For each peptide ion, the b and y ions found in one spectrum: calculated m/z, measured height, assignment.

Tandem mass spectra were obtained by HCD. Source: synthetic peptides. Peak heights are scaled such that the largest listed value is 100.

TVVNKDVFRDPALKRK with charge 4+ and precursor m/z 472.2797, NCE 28
m/z=827.510 i=1 label=y(7)+
m/z=793.960 i=3 label=y(13)++
m/z=736.938 i=7 label=y(12)++
m/z=712.483 i=3 label=y(6)+
m/z=672.891 i=10 label=y(11)++
m/z=671.859 i=1 label=b(12)++
m/z=657.357 i=2 label=b(6)+
m/z=615.378 i=3 label=y(10)++
m/z=595.688 i=8 label=y(15)+++
m/z=587.814 i=43 label=b(10)++
m/z=580.669 i=1 label=b(15)+++
m/z=565.843 i=3 label=y(9)++
m/z=562.665 i=93 label=y(14)+++
m/z=544.393 i=6 label=y(4)+
m/z=542.330 i=1 label=b(5)+
m/z=529.642 i=22 label=y(13)+++
m/z=492.309 i=2 label=y(8)++
m/z=491.628 i=5 label=y(12)+++
m/z=452.250 i=1 label=b(8)++
m/z=448.930 i=1 label=y(11)+++
m/z=431.309 i=4 label=y(3)+
m/z=414.235 i=1 label=b(4)+
m/z=410.587 i=6 label=y(10)+++
m/z=392.212 i=1 label=b(10)+++
m/z=356.745 i=100 label=y(6)++
m/z=308.219 i=1 label=y(5)++
m/z=303.214 i=1 label=y(2)+
m/z=300.192 i=2 label=b(3)+
m/z=272.700 i=1 label=y(4)++
m/z=216.158 i=1 label=y(3)++
m/z=201.123 i=23 label=b(2)+

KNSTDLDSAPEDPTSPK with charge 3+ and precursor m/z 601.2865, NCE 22
m/z=1273.554 i=1 label=b(12)+
m/z=1143.516 i=1 label=y(11)+
m/z=1029.485 i=1 label=b(10)+
m/z=1028.490 i=1 label=y(10)+
m/z=941.457 i=2 label=y(9)+
m/z=932.432 i=26 label=b(9)+
m/z=870.420 i=60 label=y(8)+
m/z=861.395 i=11 label=b(8)+
m/z=828.373 i=1 label=b(16)++
m/z=780.357 i=1 label=y(15)++
m/z=779.847 i=1 label=b(15)++
m/z=774.363 i=7 label=b(7)+
m/z=773.368 i=4 label=y(7)+
m/z=736.331 i=1 label=b(14)++
m/z=686.317 i=1 label=y(13)++
m/z=659.336 i=3 label=b(6)+
m/z=644.325 i=4 label=y(6)+
m/z=637.281 i=1 label=b(12)++
m/z=579.767 i=1 label=b(11)++
m/z=572.262 i=1 label=y(11)++
m/z=546.252 i=3 label=b(5)+
m/z=529.298 i=5 label=y(5)+
m/z=515.246 i=1 label=b(10)++
m/z=514.748 i=1 label=y(10)++
m/z=471.232 i=5 label=y(9)++
m/z=466.720 i=5 label=b(9)++
m/z=435.714 i=100 label=y(8)++
m/z=431.201 i=10 label=b(8)++
m/z=387.685 i=3 label=b(7)++
m/z=331.198 i=1 label=y(3)+
m/z=330.177 i=1 label=b(3)+
m/z=330.172 i=1 label=b(6)++
m/z=322.666 i=1 label=y(6)++
m/z=265.153 i=1 label=y(5)++
m/z=244.166 i=2 label=y(2)+
m/z=243.145 i=1 label=b(2)+
m/z=147.113 i=1 label=y(1)+

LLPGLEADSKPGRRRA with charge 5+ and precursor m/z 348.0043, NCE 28
m/z=706.889 i=1 label=y(13)++
m/z=678.379 i=1 label=y(12)++
m/z=621.837 i=16 label=y(11)++
m/z=557.315 i=15 label=y(10)++
m/z=521.797 i=17 label=y(9)++
m/z=512.787 i=6 label=b(10)++
m/z=503.946 i=2 label=y(14)+++
m/z=494.334 i=3 label=b(5)+
m/z=471.595 i=13 label=y(13)+++
m/z=464.283 i=29 label=y(8)++
m/z=452.588 i=3 label=y(12)+++
m/z=420.767 i=8 label=y(7)++
m/z=414.894 i=11 label=y(11)+++
m/z=402.257 i=1 label=y(3)+
m/z=381.250 i=19 label=b(4)+
m/z=371.879 i=43 label=y(10)+++
m/z=356.720 i=52 label=y(6)++
m/z=348.200 i=71 label=y(9)+++
m/z=324.228 i=1 label=b(3)+
m/z=309.858 i=100 label=y(8)+++
m/z=308.194 i=1 label=y(5)++
m/z=280.847 i=3 label=y(7)+++
m/z=279.683 i=1 label=y(4)++
m/z=246.156 i=3 label=y(2)+
m/z=238.149 i=4 label=y(6)+++
m/z=227.175 i=19 label=b(2)+
m/z=201.632 i=1 label=y(3)++

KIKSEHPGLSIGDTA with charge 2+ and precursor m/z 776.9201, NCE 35
m/z=1424.738 i=3 label=y(14)+
m/z=1362.738 i=5 label=b(13)+
m/z=1311.654 i=15 label=y(13)+
m/z=1247.711 i=4 label=b(12)+
m/z=1190.689 i=6 label=b(11)+
m/z=1183.559 i=11 label=y(12)+
m/z=1077.605 i=12 label=b(10)+
m/z=990.573 i=20 label=b(9)+
m/z=967.484 i=7 label=y(10)+
m/z=877.489 i=7 label=b(8)+
m/z=830.425 i=57 label=y(9)+
m/z=820.468 i=4 label=b(7)+
m/z=733.373 i=3 label=y(8)+
m/z=732.396 i=16 label=b(14)++
m/z=723.415 i=100 label=b(6)+
m/z=712.873 i=3 label=y(14)++
m/z=681.872 i=37 label=b(13)++
m/z=676.351 i=3 label=y(7)+
m/z=656.331 i=5 label=y(13)++
m/z=624.359 i=10 label=b(12)++
m/z=595.848 i=9 label=b(11)++
m/z=586.356 i=9 label=b(5)+
m/z=563.267 i=6 label=y(6)+
m/z=539.306 i=33 label=b(10)++
m/z=495.790 i=17 label=b(9)++
m/z=476.235 i=10 label=y(5)+
m/z=457.313 i=3 label=b(4)+
m/z=439.248 i=15 label=b(8)++
m/z=370.281 i=12 label=b(3)+
m/z=363.151 i=3 label=y(4)+
m/z=306.130 i=5 label=y(3)+
m/z=242.186 i=26 label=b(2)+
m/z=191.103 i=46 label=y(2)+

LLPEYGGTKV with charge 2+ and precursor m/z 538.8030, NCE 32
m/z=963.515 i=2 label=y(9)+
m/z=850.430 i=93 label=y(8)+
m/z=753.378 i=21 label=y(7)+
m/z=624.335 i=43 label=y(6)+
m/z=482.261 i=3 label=y(9)++
m/z=461.272 i=14 label=y(5)+
m/z=425.719 i=100 label=y(8)++
m/z=404.250 i=4 label=y(4)+
m/z=347.229 i=2 label=y(3)+
m/z=312.671 i=1 label=y(6)++
m/z=246.181 i=7 label=y(2)+
m/z=227.175 i=19 label=b(2)+
m/z=118.086 i=3 label=y(1)+

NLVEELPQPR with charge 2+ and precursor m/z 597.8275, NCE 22
m/z=967.521 i=77 label=y(8)+
m/z=923.483 i=3 label=b(8)+
m/z=868.452 i=100 label=y(7)+
m/z=795.425 i=1 label=b(7)+
m/z=739.410 i=29 label=y(6)+
m/z=698.372 i=25 label=b(6)+
m/z=610.367 i=21 label=y(5)+
m/z=585.288 i=16 label=b(5)+
m/z=540.806 i=3 label=y(9)++
m/z=497.283 i=79 label=y(4)+
m/z=484.264 i=14 label=y(8)++
m/z=456.245 i=13 label=b(4)+
m/z=434.730 i=1 label=y(7)++
m/z=400.230 i=3 label=y(3)+
m/z=370.208 i=1 label=y(6)++
m/z=327.203 i=54 label=b(3)+
m/z=272.172 i=13 label=y(2)+
m/z=228.134 i=61 label=b(2)+
m/z=175.119 i=1 label=y(1)+

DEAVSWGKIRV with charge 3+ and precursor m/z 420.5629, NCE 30
m/z=944.568 i=1 label=y(8)+
m/z=845.499 i=38 label=y(7)+
m/z=758.467 i=16 label=y(6)+
m/z=572.827 i=5 label=y(10)++
m/z=572.388 i=47 label=y(5)+
m/z=515.366 i=6 label=y(4)+
m/z=508.306 i=89 label=y(9)++
m/z=472.787 i=42 label=y(8)++
m/z=423.253 i=100 label=y(7)++
m/z=387.271 i=10 label=y(3)+
m/z=379.737 i=20 label=y(6)++
m/z=316.114 i=7 label=b(3)+
m/z=286.698 i=4 label=y(5)++
m/z=274.187 i=3 label=y(2)+
m/z=245.077 i=45 label=b(2)+
m/z=118.086 i=4 label=y(1)+

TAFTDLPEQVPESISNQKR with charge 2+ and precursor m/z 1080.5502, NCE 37
m/z=1739.892 i=1 label=y(15)+
m/z=1624.865 i=4 label=y(14)+
m/z=1511.781 i=56 label=y(13)+
m/z=1414.729 i=6 label=y(12)+
m/z=1285.686 i=8 label=y(11)+
m/z=1157.627 i=17 label=y(10)+
m/z=1102.542 i=2 label=b(10)+
m/z=1058.559 i=100 label=y(9)+
m/z=961.506 i=4 label=y(8)+
m/z=832.464 i=15 label=y(7)+
m/z=812.936 i=1 label=y(14)++
m/z=745.432 i=3 label=y(6)+
m/z=649.319 i=4 label=b(6)+
m/z=632.347 i=12 label=y(5)+
m/z=545.315 i=2 label=y(4)+
m/z=536.235 i=12 label=b(5)+
m/z=529.783 i=3 label=y(9)++
m/z=431.272 i=3 label=y(3)+
m/z=421.208 i=3 label=b(4)+
m/z=320.160 i=13 label=b(3)+
m/z=303.214 i=3 label=y(2)+
m/z=175.119 i=12 label=y(1)+
m/z=173.092 i=14 label=b(2)+

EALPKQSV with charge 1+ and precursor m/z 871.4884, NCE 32
m/z=754.409 i=4 label=b(7)+
m/z=671.409 i=10 label=y(6)+
m/z=667.377 i=14 label=b(6)+
m/z=558.325 i=100 label=y(5)+
m/z=461.272 i=11 label=y(4)+
m/z=333.177 i=18 label=y(3)+
m/z=314.171 i=4 label=b(3)+
m/z=201.087 i=13 label=b(2)+
m/z=118.086 i=4 label=y(1)+

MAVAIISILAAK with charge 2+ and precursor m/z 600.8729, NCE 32
m/z=1069.698 i=16 label=y(11)+
m/z=998.661 i=38 label=y(10)+
m/z=899.592 i=98 label=y(9)+
m/z=828.555 i=64 label=y(8)+
m/z=715.471 i=93 label=y(7)+
m/z=602.387 i=49 label=y(6)+
m/z=515.355 i=13 label=y(5)+
m/z=486.274 i=11 label=b(5)+
m/z=414.781 i=3 label=y(8)++
m/z=402.271 i=18 label=y(4)+
m/z=373.190 i=35 label=b(4)+
m/z=302.153 i=61 label=b(3)+
m/z=289.187 i=16 label=y(3)+
m/z=218.150 i=7 label=y(2)+
m/z=203.085 i=100 label=b(2)+
m/z=147.113 i=6 label=y(1)+

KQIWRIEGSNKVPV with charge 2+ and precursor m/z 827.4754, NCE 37
m/z=1439.812 i=8 label=b(12)+
m/z=1340.743 i=22 label=b(11)+
m/z=1212.648 i=23 label=b(10)+
m/z=1098.627 i=5 label=y(10)+
m/z=1098.605 i=5 label=b(9)+
m/z=954.552 i=10 label=b(7)+
m/z=720.410 i=30 label=b(12)++
m/z=712.425 i=9 label=b(5)+
m/z=670.875 i=13 label=b(11)++
m/z=606.828 i=5 label=b(10)++
m/z=370.245 i=6 label=b(3)+
m/z=257.161 i=5 label=b(2)+
m/z=215.139 i=100 label=y(2)+

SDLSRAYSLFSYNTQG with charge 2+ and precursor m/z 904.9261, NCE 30
m/z=1605.754 i=10 label=b(14)+
m/z=1504.707 i=36 label=b(13)+
m/z=1390.664 i=60 label=b(12)+
m/z=1227.600 i=74 label=b(11)+
m/z=1140.568 i=100 label=b(10)+
m/z=993.500 i=92 label=b(9)+
m/z=880.416 i=37 label=b(8)+
m/z=816.352 i=6 label=y(7)+
m/z=803.897 i=9 label=y(14)++
m/z=803.381 i=26 label=b(14)++
m/z=793.384 i=49 label=b(7)+
m/z=630.321 i=16 label=b(6)+
m/z=582.252 i=6 label=y(5)+
m/z=559.283 i=17 label=b(5)+
m/z=497.254 i=5 label=b(9)++
m/z=419.188 i=13 label=y(4)+
m/z=305.146 i=46 label=y(3)+
m/z=204.098 i=52 label=y(2)+

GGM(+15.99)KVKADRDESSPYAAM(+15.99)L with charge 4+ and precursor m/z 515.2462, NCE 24
m/z=890.420 i=25 label=b(17)++
m/z=855.392 i=42 label=y(8)+
m/z=854.902 i=49 label=b(16)++
m/z=819.383 i=33 label=b(15)++
m/z=737.851 i=2 label=b(14)++
m/z=689.325 i=20 label=b(13)++
m/z=681.328 i=2 label=y(6)+
m/z=645.809 i=1 label=b(12)++
m/z=642.961 i=8 label=b(18)+++
m/z=602.293 i=1 label=b(11)++
m/z=593.949 i=60 label=b(17)+++
m/z=570.270 i=100 label=b(16)+++
m/z=546.591 i=31 label=b(15)+++
m/z=492.237 i=21 label=b(14)+++
m/z=489.249 i=1 label=b(5)+
m/z=459.886 i=10 label=b(13)+++
m/z=430.875 i=1 label=b(12)+++
m/z=421.212 i=2 label=y(4)+
m/z=350.174 i=5 label=y(3)+
m/z=279.137 i=27 label=y(2)+
m/z=262.086 i=1 label=b(3)+
m/z=132.102 i=29 label=y(1)+